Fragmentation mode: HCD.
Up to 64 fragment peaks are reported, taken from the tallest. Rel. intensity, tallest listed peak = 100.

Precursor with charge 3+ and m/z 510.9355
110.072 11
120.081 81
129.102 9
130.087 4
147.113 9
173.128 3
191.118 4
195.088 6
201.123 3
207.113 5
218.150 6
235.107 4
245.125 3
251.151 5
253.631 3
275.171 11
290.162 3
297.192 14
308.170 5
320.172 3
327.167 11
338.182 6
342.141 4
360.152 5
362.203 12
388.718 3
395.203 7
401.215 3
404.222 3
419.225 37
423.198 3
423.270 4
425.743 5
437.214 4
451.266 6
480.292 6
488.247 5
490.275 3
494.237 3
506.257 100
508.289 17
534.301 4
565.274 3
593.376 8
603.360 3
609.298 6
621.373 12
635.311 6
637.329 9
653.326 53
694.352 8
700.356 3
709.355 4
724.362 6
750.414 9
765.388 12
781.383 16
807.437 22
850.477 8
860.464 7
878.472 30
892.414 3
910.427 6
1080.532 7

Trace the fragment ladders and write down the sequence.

Given a precursor m/z of 510.9355 and a charge of 3+, the neutral mass equals 1529.785 Da.

y ladder from the C-terminus, baseline water + proton = 19.018:
y1 147.113: +128.095 = K
y2 218.150: +71.037 = A
y3 275.171: +57.021 = G
y4 362.203: +87.032 = S
y5 419.225: +57.022 = G
y6 506.257: +87.032 = S
y7 653.326: +147.069 = F
y8 724.362: +71.036 = A
y9 781.383: +57.021 = G
y10 910.427: +129.044 = E
y12 1080.532: +170.105 = possibly A + V, or G + L/I
Delta mass, final y ion to intact peptide (MH+): 450.26 = a stretch that the mass alone does not identify

Starting from a proton (1.007), the b series reads from the N-terminus:
b2 201.123: +200.116 = possibly L/I + S, or T + V
b4 451.266: +250.143 = possibly H + L/I
b5 508.289: +57.023 = G
b6 621.373: +113.084 = L/I
b7 750.414: +129.041 = E
b8 807.437: +57.023 = G
b9 878.472: +71.035 = A

These steps get as far as (200.116 Da)(250.143 Da)GLEGAFSGSGAK, leaving the gaps open. I and L are not distinguished.

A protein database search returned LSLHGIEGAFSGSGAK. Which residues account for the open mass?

The gap of 200.116 is LS, calculated 200.116.
The gap of 250.143 is LH, calculated 250.143.
The peptide's calculated mass is 1529.784 Da.

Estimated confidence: 0.99
Peak annotations: 147.113 is y1, 218.150 is y2, 275.171 is y3, 362.203 is y4, 419.225 is y5, 506.257 is y6, 253.631 is y6^2, 653.326 is y7, 327.167 is y7^2, 724.362 is y8, 781.383 is y9, 910.427 is y10, 1080.532 is y12, 609.298 is y13^2, 709.355 is y15^2, 201.123 is b2, 451.266 is b4, 508.289 is b5, 621.373 is b6, 750.414 is b7, 807.437 is b8, 404.222 is b8^2, 878.472 is b9, 129.102 is y1-H2O, 130.087 is y1-NH3, 401.215 is y5-H2O, 488.247 is y6-H2O, 635.311 is y7-H2O, 892.414 is y10-H2O, 700.356 is y15-H2O^2, 490.275 is b5-H2O, 603.360 is b6-H2O, 860.464 is b9-H2O, 173.128 is a2, 423.270 is a4, 480.292 is a5, 593.376 is a6, 850.477 is a9, 195.088 is internal HG, 207.113 is internal FS-CO, 235.107 is internal FS, 251.151 is internal LH, 308.170 is internal LHG, 320.172 is internal SLH-H2O, 338.182 is internal SLH, 395.203 is internal SLHG, 437.214 is internal HGIE, 110.072 is immonium H, 120.081 is immonium F